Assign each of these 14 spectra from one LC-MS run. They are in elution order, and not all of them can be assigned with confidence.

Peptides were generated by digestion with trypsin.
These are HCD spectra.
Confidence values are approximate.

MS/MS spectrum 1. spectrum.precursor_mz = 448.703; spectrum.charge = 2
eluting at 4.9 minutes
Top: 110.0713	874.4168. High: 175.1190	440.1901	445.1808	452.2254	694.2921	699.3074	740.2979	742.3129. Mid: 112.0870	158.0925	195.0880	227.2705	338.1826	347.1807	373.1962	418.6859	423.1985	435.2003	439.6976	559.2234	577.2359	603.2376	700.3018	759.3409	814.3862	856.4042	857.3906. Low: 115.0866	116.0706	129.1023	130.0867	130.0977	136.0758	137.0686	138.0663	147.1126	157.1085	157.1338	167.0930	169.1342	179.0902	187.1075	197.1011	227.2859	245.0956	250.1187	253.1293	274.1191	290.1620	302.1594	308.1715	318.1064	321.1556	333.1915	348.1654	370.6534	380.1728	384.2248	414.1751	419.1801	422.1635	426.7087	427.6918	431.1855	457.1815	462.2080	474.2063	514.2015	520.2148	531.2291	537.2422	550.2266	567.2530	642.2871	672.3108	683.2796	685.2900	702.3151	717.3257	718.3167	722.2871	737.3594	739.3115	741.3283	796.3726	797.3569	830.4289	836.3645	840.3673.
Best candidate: HGLDNYR, carrying a sodium ion in place of a proton (+21.982 Da) at an undetermined site (fairly confident)
Fragment assignments: 110.0713 is immonium H, 112.0870 is immonium R-NH3, 136.0758 is immonium Y, 157.1085 is y(1)-H2O, 158.0925 is y(1)-NH3, 167.0930 is a(2), 175.1190 is y(1), 195.0880 is b(2), 290.1620 is b(3)-H2O, 308.1715 is b(3), 321.1556 is y(2)-NH3, 338.1826 is y(2), 380.1728 is y(6)++, 422.1635 is int GLD[Cation:Na]N, 435.2003 is y(3)-NH3, 439.6976 is prec-H2O++, 440.1901 is prec-NH3++, 445.1808 is b(4), 452.2254 is y(3), 531.2291 is a(5), 559.2234 is b(5), 685.2900 is y(5)-NH3, 694.2921 is a(6), 702.3151 is y(5), 722.2871 is b(6), 741.3283 is y(6)-H2O, 742.3129 is y(6)-NH3, 759.3409 is y(6)

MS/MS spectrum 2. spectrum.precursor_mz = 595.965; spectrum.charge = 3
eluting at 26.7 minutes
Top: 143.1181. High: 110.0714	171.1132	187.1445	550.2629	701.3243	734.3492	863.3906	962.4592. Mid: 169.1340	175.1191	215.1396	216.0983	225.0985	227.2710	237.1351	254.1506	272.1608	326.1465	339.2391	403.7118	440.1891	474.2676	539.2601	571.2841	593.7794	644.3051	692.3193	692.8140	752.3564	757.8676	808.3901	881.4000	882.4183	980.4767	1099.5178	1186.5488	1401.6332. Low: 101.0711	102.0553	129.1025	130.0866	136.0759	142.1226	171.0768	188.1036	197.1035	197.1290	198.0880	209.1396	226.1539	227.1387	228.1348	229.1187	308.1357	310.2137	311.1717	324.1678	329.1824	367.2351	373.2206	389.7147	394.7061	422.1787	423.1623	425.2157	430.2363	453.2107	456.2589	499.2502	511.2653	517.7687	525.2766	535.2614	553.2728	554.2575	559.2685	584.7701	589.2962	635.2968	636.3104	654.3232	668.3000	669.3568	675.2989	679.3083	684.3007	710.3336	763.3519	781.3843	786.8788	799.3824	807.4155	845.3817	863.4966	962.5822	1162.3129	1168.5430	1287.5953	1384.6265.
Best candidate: not identified

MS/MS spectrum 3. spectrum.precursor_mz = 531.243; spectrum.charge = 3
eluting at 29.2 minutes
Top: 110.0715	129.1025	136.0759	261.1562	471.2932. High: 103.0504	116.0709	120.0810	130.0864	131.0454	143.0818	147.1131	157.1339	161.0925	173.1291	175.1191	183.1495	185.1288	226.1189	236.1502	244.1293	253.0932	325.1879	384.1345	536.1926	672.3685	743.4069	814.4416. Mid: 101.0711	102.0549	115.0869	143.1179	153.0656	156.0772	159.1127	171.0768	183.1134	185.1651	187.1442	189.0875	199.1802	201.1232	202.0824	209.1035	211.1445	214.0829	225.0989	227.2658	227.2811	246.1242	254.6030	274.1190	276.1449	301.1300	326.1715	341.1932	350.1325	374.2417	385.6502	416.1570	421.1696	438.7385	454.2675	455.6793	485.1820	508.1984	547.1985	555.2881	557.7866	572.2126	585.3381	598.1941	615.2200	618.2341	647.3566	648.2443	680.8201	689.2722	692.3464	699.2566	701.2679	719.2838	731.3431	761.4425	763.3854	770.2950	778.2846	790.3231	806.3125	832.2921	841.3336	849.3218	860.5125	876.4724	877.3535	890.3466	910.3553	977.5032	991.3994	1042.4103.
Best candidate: [Carbamyl]-STMDHYAASNPLNK (fairly confident)
Calculated mass: 1590.7097 Da | Matched intensity: 58% | Backbone bonds with an ion: 12 of 13
Fragment assignments: 103.0504 is a(1), 110.0715 is immonium H, 115.0869 is int AA-CO, 129.1025 is y(1)-H2O, 130.0864 is y(1)-NH3, 131.0454 is b(1), 136.0759 is immonium Y, 143.0818 is int AA, 147.1131 is y(1), 183.1495 is int PL-CO, 202.0824 is int SN, 211.1445 is int PL, 214.0829 is b(2)-H2O, 225.0989 is int DH-CO, 236.1502 is y(4)++, 244.1293 is y(2)-NH3, 253.0932 is int DH, 261.1562 is y(2), 301.1300 is int HY, 325.1879 is int NPL, 374.2417 is y(3), 384.1345 is int MDH, 416.1570 is b(7)-H2O++, 454.2675 is y(4)-NH3, 471.2932 is y(4), 485.1820 is int TMDH, 547.1985 is int MDHY, 557.7866 is y(10)++, 585.3381 is y(5), 615.2200 is b(5), 672.3685 is y(6), 680.8201 is y(12)++, 731.3431 is y(13)++, 743.4069 is y(7), 778.2846 is b(6), 814.4416 is y(8), 849.3218 is b(7), 977.5032 is y(9)

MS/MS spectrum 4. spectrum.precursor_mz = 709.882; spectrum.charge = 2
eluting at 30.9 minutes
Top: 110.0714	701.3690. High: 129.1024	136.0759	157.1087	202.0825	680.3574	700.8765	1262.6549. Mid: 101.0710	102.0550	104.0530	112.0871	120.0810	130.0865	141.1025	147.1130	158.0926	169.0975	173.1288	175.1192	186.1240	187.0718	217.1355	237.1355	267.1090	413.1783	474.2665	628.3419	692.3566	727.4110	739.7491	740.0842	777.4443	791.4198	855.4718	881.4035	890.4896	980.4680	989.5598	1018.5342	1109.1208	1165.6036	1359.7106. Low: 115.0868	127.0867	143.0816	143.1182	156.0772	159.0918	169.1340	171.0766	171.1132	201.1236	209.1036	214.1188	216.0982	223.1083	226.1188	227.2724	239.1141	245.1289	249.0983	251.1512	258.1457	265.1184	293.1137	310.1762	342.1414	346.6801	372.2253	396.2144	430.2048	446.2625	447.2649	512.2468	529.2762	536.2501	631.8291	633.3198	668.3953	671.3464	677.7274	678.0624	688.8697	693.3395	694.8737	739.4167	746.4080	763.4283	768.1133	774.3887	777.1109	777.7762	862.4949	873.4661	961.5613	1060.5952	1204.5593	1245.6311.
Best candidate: RPFYQVVVAD[Dehydrated]SR (leaning); RPFYQVVVADS[Dehydrated]R (doubtful)
Too few site-determining ions to place the modification firmly.
Fragment assignments, taking the likeliest candidate: 101.0710 is immonium Q, 112.0871 is immonium R-NH3, 120.0810 is immonium F, 136.0759 is immonium Y, 143.1182 is int VA-CO, 157.1087 is y(1)-H2O, 158.0926 is y(1)-NH3, 171.1132 is int VA, 175.1192 is y(1), 217.1355 is int PF-CO, 237.1355 is b(2)-NH3, 245.1289 is int PF, 342.1414 is y(3)-NH3, 396.2144 is b(6)++, 413.1783 is y(4)-NH3, 430.2048 is y(4), 512.2468 is y(5)-NH3, 529.2762 is y(5), 536.2501 is int PFYQ, 628.3419 is y(6), 631.8291 is y(11)++, 692.3566 is b(5), 700.8765 is prec-H2O++, 701.3690 is prec-NH3++, 727.4110 is y(7), 763.4283 is a(6), 774.3887 is b(6)-NH3, 791.4198 is b(6), 855.4718 is y(8), 862.4949 is a(7), 873.4661 is b(7)-NH3, 890.4896 is b(7), 961.5613 is a(8), 989.5598 is b(8), 1018.5342 is y(9), 1060.5952 is b(9), 1165.6036 is y(10), 1245.6311 is y(11)-NH3, 1262.6549 is y(11)

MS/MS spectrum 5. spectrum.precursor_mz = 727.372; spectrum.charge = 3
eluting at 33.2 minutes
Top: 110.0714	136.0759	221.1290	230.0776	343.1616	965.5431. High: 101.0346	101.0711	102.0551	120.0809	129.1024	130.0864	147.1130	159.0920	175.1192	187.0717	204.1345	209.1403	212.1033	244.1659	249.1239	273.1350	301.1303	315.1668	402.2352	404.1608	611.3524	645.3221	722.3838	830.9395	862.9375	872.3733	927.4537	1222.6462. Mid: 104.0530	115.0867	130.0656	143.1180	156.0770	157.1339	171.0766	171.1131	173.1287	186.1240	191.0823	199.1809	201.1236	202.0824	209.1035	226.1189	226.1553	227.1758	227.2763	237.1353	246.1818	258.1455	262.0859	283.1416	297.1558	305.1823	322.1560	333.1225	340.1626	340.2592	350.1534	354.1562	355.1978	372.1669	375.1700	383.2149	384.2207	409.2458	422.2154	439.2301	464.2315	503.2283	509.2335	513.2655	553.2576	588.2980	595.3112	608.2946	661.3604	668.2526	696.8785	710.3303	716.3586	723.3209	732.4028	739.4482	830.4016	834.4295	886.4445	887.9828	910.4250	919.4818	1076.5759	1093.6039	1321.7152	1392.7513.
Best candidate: [Carbamyl]-GEILGGM[Oxidation]AAVEQPEKPAAQPK (fairly confident)
Calculated mass: 2179.0943 Da | Matched intensity: 42% | Backbone bonds with an ion: 15 of 20
Fragment assignments: 101.0346 is b(1), 101.0711 is immonium Q, 102.0551 is immonium E, 104.0530 is immonium M, 129.1024 is y(1)-H2O, 130.0864 is y(1)-NH3, 147.1130 is y(1), 202.0824 is a(2), 226.1553 is y(2)-H2O, 230.0776 is b(2), 244.1659 is y(2), 262.0859 is int GGM[Oxidation], 297.1558 is int AQP, 315.1668 is a(3), 333.1225 is int GGM[Oxidation]A, 343.1616 is b(3), 355.1978 is y(3)-NH3, 375.1700 is int LGGM[Oxidation], 513.2655 is b(5), 611.3524 is y(6), 661.3604 is y(12)++, 696.8785 is y(13)++, 732.4028 is y(14)++, 739.4482 is y(7), 830.9395 is y(17)-CH4SO++, 834.4295 is y(16)++, 862.9375 is y(17)++, 919.4818 is y(18)++, 965.5431 is y(9), 1076.5759 is y(10)-NH3, 1093.6039 is y(10), 1222.6462 is y(11), 1321.7152 is y(12), 1392.7513 is y(13)

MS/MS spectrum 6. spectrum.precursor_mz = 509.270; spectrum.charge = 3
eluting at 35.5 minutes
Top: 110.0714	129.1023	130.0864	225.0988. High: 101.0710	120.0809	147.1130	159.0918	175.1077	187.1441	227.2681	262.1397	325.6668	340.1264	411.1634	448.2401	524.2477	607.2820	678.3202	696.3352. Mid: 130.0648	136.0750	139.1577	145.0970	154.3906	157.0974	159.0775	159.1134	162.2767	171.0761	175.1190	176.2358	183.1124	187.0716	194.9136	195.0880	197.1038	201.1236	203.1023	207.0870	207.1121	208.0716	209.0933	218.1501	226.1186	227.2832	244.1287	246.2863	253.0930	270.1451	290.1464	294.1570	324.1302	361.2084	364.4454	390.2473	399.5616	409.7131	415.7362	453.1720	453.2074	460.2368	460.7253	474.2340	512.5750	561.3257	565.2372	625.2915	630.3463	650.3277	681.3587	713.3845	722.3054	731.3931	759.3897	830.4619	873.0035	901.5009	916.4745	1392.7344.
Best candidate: SHDALTAVTS[Dehydrated]LSVDK (leaning); SHDALTAVT[Dehydrated]SLSVDK (doubtful)
Too few site-determining ions to place the modification firmly.
Fragment assignments, taking the likeliest candidate: 110.0714 is immonium H, 129.1023 is y(1)-H2O, 130.0864 is y(1)-NH3, 147.1130 is y(1), 159.0775 is int DA-CO, 171.0761 is int TS[Dehydrated], 183.1124 is int S[Dehydrated]L, 187.0716 is int DA, 197.1038 is a(2), 201.1236 is int VT, 207.0870 is b(2)-H2O, 225.0988 is b(2), 244.1287 is y(2)-H2O, 253.0930 is int HD, 262.1397 is y(2), 270.1451 is int VTS[Dehydrated], 324.1302 is int HDA, 340.1264 is b(3), 361.2084 is y(3), 411.1634 is b(4), 415.7362 is y(8)++, 448.2401 is y(4), 474.2340 is b(10)-H2O++, 524.2477 is b(5), 561.3257 is y(5), 607.2820 is b(6)-H2O, 625.2915 is b(6), 630.3463 is y(6), 678.3202 is b(7)-H2O, 696.3352 is b(7), 713.3845 is y(7)-H2O, 731.3931 is y(7), 830.4619 is y(8), 901.5009 is y(9)

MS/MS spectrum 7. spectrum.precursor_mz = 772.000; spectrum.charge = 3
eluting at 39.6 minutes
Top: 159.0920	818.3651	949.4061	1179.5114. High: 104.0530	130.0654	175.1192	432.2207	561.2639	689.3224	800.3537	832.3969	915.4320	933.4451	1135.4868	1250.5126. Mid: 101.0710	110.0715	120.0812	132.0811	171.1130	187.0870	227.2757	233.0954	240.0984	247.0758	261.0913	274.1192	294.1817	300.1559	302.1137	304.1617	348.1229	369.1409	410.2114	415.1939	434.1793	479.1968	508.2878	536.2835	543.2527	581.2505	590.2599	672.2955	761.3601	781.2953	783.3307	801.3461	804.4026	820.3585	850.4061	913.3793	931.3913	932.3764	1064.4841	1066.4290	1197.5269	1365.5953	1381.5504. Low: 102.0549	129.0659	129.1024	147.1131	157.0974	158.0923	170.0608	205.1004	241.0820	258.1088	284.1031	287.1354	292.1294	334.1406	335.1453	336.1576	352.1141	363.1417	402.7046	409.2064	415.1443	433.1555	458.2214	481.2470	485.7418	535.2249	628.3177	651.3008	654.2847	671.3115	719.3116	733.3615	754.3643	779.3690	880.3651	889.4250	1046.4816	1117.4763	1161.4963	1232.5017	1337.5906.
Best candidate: IGEVHDGAAT[Dehydrated]MDWMEQEQER (fairly confident)
Calculated mass: 2312.9790 Da | Matched intensity: 79% | Backbone bonds with an ion: 15 of 19
Fragment assignments: 101.0710 is immonium Q, 102.0549 is immonium E, 104.0530 is immonium M, 110.0715 is immonium H, 129.0659 is int GA, 158.0923 is y(1)-NH3, 159.0920 is immonium W, 171.1130 is b(2), 175.1192 is y(1), 233.0954 is int ME-CO, 240.0984 is int EQ-H2O, 247.0758 is int MD, 258.1088 is int EQ, 261.0913 is int ME, 274.1192 is int DW-CO, 287.1354 is y(2)-NH3, 300.1559 is b(3), 302.1137 is int DW, 304.1617 is y(2), 336.1576 is y(5)-H2O++, 415.1939 is y(3)-NH3, 432.2207 is y(3), 433.1555 is int MDW, 458.2214 is b(10)-H2O++, 508.2878 is a(5), 536.2835 is b(5), 543.2527 is y(4)-H2O, 561.2639 is y(4), 581.2505 is b(12)-H2O++, 590.2599 is b(12)++, 671.3115 is y(5)-H2O, 672.2955 is y(5)-NH3, 689.3224 is y(5), 761.3601 is b(8)-H2O, 779.3690 is b(8), 800.3537 is y(6)-H2O, 801.3461 is y(6)-NH3, 818.3651 is y(6), 832.3969 is b(9)-H2O, 850.4061 is b(9), 915.4320 is b(10)-H2O, 931.3913 is y(7)-H2O, 932.3764 is y(7)-NH3, 933.4451 is b(10), 949.4061 is y(7), 1046.4816 is b(11)-H2O, 1064.4841 is b(11), 1117.4763 is y(8)-H2O, 1135.4868 is y(8), 1161.4963 is b(12)-H2O, 1179.5114 is b(12), 1232.5017 is y(9)-H2O, 1250.5126 is y(9), 1337.5906 is a(13), 1365.5953 is b(13), 1381.5504 is y(10)

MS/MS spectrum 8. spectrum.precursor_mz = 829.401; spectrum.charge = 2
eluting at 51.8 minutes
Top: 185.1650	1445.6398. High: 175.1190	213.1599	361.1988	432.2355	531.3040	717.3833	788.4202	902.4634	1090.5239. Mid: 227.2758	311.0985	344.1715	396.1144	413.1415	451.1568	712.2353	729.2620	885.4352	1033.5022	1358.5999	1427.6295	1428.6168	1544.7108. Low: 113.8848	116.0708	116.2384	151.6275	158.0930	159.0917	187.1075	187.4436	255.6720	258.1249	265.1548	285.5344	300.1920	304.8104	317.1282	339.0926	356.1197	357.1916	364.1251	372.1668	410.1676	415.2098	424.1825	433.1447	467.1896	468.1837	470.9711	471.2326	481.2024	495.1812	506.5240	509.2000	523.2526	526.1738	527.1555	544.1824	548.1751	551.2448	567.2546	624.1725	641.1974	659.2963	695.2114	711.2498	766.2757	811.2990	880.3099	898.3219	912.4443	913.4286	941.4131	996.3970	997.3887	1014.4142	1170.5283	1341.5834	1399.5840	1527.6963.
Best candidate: IVSD[Dehydrated]GNGMNAWVAWR (fairly confident)
Calculated mass: 1656.7831 Da | Matched intensity: 80% | Backbone bonds with an ion: 12 of 14
Fragment assignments: 158.0930 is y(1)-NH3, 159.0917 is immonium W, 175.1190 is y(1), 185.1650 is a(2), 187.1075 is int VS, 213.1599 is b(2), 258.1249 is int AW, 300.1920 is b(3), 317.1282 is int MNA, 344.1715 is y(2)-NH3, 356.1197 is int SD[Dehydrated]GN, 357.1916 is int AWV, 361.1988 is y(2), 372.1668 is int NAW, 415.2098 is y(3)-NH3, 432.2355 is y(3), 471.2326 is int NAWV, 531.3040 is y(4), 551.2448 is b(6)-NH3, 717.3833 is y(5), 788.4202 is y(6), 885.4352 is y(7)-NH3, 902.4634 is y(7), 941.4131 is b(10), 1033.5022 is y(8), 1090.5239 is y(9), 1341.5834 is y(12)-NH3, 1358.5999 is y(12), 1427.6295 is y(13)-H2O, 1428.6168 is y(13)-NH3, 1445.6398 is y(13), 1544.7108 is y(14)

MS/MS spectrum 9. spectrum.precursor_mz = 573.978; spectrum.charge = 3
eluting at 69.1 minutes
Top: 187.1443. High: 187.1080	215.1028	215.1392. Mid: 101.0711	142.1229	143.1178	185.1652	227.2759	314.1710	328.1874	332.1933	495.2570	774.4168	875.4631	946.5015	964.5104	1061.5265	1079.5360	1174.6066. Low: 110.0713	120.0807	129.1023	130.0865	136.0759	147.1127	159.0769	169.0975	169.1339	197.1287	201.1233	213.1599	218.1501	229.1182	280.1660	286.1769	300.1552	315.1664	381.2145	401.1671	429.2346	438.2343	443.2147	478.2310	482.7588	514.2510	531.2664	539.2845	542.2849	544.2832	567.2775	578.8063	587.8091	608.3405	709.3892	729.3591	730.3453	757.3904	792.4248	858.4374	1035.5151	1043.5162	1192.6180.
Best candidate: TIVDVLDATT[Dehydrated]TLYNAK (leaning); TIVDVLDAT[Dehydrated]TTLYNAK (doubtful)
Too few site-determining ions to place the modification firmly.
Fragment assignments, taking the likeliest candidate: 129.1023 is y(1)-H2O, 130.0865 is y(1)-NH3, 136.0759 is immonium Y, 147.1127 is y(1), 185.1652 is int IV-CO, 187.1080 is int VD-CO, 187.1443 is a(2), 197.1287 is b(2)-H2O, 201.1233 is y(2)-NH3, 213.1599 is int IV, 215.1028 is int VD, 215.1392 is b(2), 218.1501 is y(2), 229.1182 is int LD, 300.1552 is int LDA, 314.1710 is int VDV, 315.1664 is y(3)-NH3, 328.1874 is int IVD, 332.1933 is y(3), 429.2346 is b(4), 438.2343 is y(8)-H2O++, 443.2147 is int DVLD, 478.2310 is y(4)-NH3, 482.7588 is y(9)++, 495.2570 is y(4), 531.2664 is y(10)-H2O++, 587.8091 is y(11)-H2O++, 608.3405 is y(5), 709.3892 is y(6), 774.4168 is y(7)-H2O, 792.4248 is y(7), 875.4631 is y(8)-H2O, 946.5015 is y(9)-H2O, 964.5104 is y(9), 1061.5265 is y(10)-H2O, 1079.5360 is y(10), 1174.6066 is y(11)-H2O, 1192.6180 is y(11)

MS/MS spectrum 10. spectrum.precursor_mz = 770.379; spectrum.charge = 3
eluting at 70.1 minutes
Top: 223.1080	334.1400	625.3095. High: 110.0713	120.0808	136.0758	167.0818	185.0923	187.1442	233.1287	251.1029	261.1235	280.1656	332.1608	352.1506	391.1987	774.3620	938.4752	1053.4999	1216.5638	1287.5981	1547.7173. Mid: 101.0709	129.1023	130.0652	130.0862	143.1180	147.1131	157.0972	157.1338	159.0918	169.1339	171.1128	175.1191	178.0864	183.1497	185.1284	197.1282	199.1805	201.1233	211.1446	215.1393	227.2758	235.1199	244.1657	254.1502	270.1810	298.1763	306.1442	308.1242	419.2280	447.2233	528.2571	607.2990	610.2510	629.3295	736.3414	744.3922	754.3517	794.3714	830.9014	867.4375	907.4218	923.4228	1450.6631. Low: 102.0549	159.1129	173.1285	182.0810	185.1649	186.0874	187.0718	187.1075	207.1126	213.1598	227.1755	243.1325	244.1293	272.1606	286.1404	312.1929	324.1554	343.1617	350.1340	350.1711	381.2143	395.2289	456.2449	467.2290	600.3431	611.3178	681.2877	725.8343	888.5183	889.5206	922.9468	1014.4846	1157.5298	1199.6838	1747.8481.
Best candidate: SYTLPSLPYAYDALEPHFD[Dehydrated]K (fairly confident)
Calculated mass: 2308.1052 Da | Matched intensity: 84% | Backbone bonds with an ion: 18 of 19
Fragment assignments: 102.0549 is immonium E, 110.0713 is immonium H, 120.0808 is immonium F, 129.1023 is y(1)-H2O, 130.0862 is y(1)-NH3, 136.0758 is immonium Y, 147.1131 is y(1), 157.0972 is int PS-CO, 157.1338 is int AL-CO, 167.0818 is int PS-H2O, 173.1285 is int SL-CO, 183.1497 is int LP-CO, 185.0923 is int PS, 185.1284 is int AL, 187.0718 is int DA, 187.1442 is int TL-CO, 197.1282 is int TL-H2O, 201.1233 is int SL, 211.1446 is int LP, 215.1393 is int TL, 223.1080 is a(2), 233.1287 is int PY-CO, 235.1199 is int PH, 243.1325 is int LE, 244.1293 is y(2), 251.1029 is b(2), 261.1235 is int PY, 280.1656 is int LPS-H2O, 298.1763 is int LPS, 312.1929 is int TLP, 324.1554 is a(3), 332.1608 is int PYA, 334.1400 is b(3)-H2O, 350.1340 is int AYD, 352.1506 is b(3), 391.1987 is y(3), 395.2289 is int PSLP, 447.2233 is b(4)-H2O, 528.2571 is y(4), 607.2990 is y(5)-H2O, 610.2510 is int PYAYD, 625.3095 is y(5), 629.3295 is int PSLPYA, 681.2877 is int PYAYDA, 725.8343 is y(12)++, 736.3414 is y(6)-H2O, 744.3922 is b(7)-H2O, 754.3517 is y(6), 774.3620 is y(13)++, 830.9014 is y(14)++, 867.4375 is y(7), 922.9468 is y(16)++, 938.4752 is y(8), 1053.4999 is y(9), 1216.5638 is y(10), 1287.5981 is y(11), 1450.6631 is y(12), 1547.7173 is y(13), 1747.8481 is y(15)

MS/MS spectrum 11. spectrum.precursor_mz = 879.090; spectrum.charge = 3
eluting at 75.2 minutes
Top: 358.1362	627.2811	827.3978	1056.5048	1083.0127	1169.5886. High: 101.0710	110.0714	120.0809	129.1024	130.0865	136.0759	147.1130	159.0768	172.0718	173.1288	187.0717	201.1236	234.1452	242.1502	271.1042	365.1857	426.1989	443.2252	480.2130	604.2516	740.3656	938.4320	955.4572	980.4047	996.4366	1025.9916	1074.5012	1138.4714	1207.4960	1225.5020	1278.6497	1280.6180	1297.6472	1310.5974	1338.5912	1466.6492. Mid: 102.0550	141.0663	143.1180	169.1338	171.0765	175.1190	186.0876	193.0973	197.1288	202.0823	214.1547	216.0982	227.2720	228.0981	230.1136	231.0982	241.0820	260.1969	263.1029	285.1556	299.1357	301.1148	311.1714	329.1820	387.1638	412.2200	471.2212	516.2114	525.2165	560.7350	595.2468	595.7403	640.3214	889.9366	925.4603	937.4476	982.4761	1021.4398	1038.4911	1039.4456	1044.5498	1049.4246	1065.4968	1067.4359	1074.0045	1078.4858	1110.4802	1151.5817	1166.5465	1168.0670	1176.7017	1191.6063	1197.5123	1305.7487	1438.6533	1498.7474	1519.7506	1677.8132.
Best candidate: no confident match

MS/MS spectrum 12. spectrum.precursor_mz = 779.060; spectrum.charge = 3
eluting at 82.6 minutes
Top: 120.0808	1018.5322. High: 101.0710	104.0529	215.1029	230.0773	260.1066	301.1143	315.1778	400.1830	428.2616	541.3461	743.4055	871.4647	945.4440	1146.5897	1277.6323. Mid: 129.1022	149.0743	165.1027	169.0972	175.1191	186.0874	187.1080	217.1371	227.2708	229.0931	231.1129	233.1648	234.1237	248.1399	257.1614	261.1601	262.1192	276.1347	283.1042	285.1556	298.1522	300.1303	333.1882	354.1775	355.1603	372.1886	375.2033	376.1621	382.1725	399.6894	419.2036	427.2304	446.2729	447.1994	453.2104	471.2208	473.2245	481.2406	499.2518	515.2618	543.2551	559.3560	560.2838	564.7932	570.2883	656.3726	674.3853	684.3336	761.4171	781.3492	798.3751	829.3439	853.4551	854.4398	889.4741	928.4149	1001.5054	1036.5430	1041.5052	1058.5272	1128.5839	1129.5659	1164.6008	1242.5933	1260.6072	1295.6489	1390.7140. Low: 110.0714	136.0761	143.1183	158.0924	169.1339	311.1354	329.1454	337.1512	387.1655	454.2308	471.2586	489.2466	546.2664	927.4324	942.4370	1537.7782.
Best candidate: unidentified

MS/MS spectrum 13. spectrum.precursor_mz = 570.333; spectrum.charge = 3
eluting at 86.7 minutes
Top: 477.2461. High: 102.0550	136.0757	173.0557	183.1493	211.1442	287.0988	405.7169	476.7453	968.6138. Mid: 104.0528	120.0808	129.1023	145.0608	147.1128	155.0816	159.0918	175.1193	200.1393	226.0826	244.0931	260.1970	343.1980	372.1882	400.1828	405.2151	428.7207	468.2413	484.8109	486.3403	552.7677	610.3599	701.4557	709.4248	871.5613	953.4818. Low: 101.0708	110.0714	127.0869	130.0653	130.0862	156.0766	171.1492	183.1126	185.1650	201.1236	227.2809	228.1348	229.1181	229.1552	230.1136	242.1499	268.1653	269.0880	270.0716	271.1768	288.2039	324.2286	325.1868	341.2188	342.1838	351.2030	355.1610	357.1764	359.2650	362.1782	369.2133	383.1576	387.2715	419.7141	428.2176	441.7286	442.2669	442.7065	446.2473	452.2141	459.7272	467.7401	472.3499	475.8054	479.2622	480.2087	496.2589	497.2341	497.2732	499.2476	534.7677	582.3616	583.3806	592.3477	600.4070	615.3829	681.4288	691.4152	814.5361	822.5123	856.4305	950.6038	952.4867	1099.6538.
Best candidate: [Carbamyl]-ENLPLMPGLTQLVLK (fairly confident)
Calculated mass: 1707.9593 Da | Matched intensity: 40% | Backbone bonds with an ion: 14 of 14
Fragment assignments: 101.0708 is immonium Q, 102.0550 is immonium E, 104.0528 is immonium M, 129.1023 is y(1)-H2O, 130.0862 is y(1)-NH3, 145.0608 is a(1), 147.1128 is y(1), 173.0557 is b(1), 260.1970 is y(2), 268.1653 is int PGL, 269.0880 is b(2)-H2O, 270.0716 is b(2)-NH3, 287.0988 is b(2), 324.2286 is int LPL, 325.1868 is int NLP, 341.2188 is int QLV, 342.1838 is int PLM, 343.1980 is int LTQ, 359.2650 is y(3), 369.2133 is int PGLT, 372.1882 is a(3), 383.1576 is b(3)-NH3, 400.1828 is b(3), 442.2669 is int TQLV, 472.3499 is y(4), 475.8054 is y(9)-H2O++, 480.2087 is b(4)-NH3, 484.8109 is y(9)++, 496.2589 is int PLMPG, 497.2341 is b(4), 497.2732 is int PGLTQ, 583.3806 is y(5)-NH3, 600.4070 is y(5), 610.3599 is int PGLTQL, 701.4557 is y(6), 814.5361 is y(7), 871.5613 is y(8), 950.6038 is y(9)-H2O, 968.6138 is y(9), 1099.6538 is y(10)

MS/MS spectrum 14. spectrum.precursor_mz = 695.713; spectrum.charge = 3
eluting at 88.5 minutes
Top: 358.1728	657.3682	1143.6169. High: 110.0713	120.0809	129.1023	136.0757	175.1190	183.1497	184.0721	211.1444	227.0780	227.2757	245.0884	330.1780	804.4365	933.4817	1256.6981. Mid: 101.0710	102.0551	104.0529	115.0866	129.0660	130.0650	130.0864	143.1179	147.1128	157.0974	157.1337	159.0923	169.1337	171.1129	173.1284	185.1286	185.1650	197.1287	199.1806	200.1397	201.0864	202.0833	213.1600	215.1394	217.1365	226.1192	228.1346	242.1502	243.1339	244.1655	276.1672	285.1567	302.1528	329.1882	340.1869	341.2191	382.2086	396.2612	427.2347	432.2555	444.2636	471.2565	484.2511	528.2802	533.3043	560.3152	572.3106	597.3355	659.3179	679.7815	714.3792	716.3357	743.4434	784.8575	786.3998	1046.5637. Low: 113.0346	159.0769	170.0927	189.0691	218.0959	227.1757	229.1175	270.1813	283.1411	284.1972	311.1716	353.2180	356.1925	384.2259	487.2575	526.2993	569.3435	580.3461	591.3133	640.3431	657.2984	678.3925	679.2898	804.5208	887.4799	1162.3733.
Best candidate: [Carbamyl]-SNLIGMGILPLEFPQGVTR (fairly confident)
Calculated mass: 2084.1088 Da | Matched intensity: 68% | Backbone bonds with an ion: 16 of 18
Fragment assignments: 101.0710 is immonium Q, 102.0551 is immonium E, 104.0529 is immonium M, 120.0809 is immonium F, 129.1023 is int GV-CO, 143.1179 is int IG-CO, 157.0974 is int GV, 171.1129 is int IG, 175.1190 is y(1), 183.1497 is int LP-CO, 189.0691 is int GM, 199.1806 is int LI-CO, 200.1397 is int NL-CO, 211.1444 is int LP, 215.1394 is int LE-CO, 226.1192 is int PQ, 227.0780 is b(2)-H2O, 227.1757 is int LI, 228.1346 is int NL, 243.1339 is int LE, 245.0884 is b(2), 276.1672 is y(2), 283.1411 is int PQG, 284.1972 is int LIG, 285.1567 is int QGV, 302.1528 is int IGM, 329.1882 is y(6)++, 330.1780 is a(3), 340.1869 is int PLE, 341.2191 is int NLI, 358.1728 is b(3), 382.2086 is int PQGV, 432.2555 is y(4), 471.2565 is b(4), 487.2575 is int PLEF, 528.2802 is b(5), 560.3152 is y(5), 572.3106 is y(10)++, 640.3431 is y(6)-NH3, 657.3682 is y(6), 659.3179 is b(6), 716.3357 is b(7), 804.4365 is y(7), 933.4817 is y(8), 1046.5637 is y(9), 1143.6169 is y(10), 1256.6981 is y(11)